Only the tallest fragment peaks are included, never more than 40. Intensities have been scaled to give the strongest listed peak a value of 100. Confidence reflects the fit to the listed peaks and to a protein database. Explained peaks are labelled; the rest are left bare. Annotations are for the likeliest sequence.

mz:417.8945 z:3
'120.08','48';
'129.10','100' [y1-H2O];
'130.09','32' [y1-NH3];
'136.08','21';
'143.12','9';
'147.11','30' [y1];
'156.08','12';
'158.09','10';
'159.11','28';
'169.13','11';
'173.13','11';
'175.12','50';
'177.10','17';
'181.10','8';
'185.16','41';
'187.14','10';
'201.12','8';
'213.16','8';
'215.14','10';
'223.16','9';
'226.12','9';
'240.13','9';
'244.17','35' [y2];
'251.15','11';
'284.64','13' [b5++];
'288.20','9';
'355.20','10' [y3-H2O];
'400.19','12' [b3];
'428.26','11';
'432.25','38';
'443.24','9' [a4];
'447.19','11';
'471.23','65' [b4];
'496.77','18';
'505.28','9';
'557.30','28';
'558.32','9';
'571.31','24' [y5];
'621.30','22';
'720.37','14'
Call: DRQAPLPTEPK
Certainty: confident
Chemical formula: C54H90N16O18
Precursor mass error: -0.2 ppm
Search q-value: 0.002
Taxon: Mus musculus
Precursor neutral mass: 1250.662 Da
Residues whose order the peaks leave open: D1-Q3, P7-E9

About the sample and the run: Derived from Mus musculus. Kidney mitochondrial membranes (20 µg) digested with trypsin in 0.5% deoxycholate for 48 h; deoxycholate removed by ethyl acetate extraction; nano C18 reverse-phase LC, 84 min gradient; Q Exactive Plus, HCD top-10 DDA, label-free. Sample details: material: kidney mitochondrial membranes; genotype: wild type; health: healthy; time: age 4-5 weeks. The peptides result from digestion with trypsin. Ions fragmented via HCD.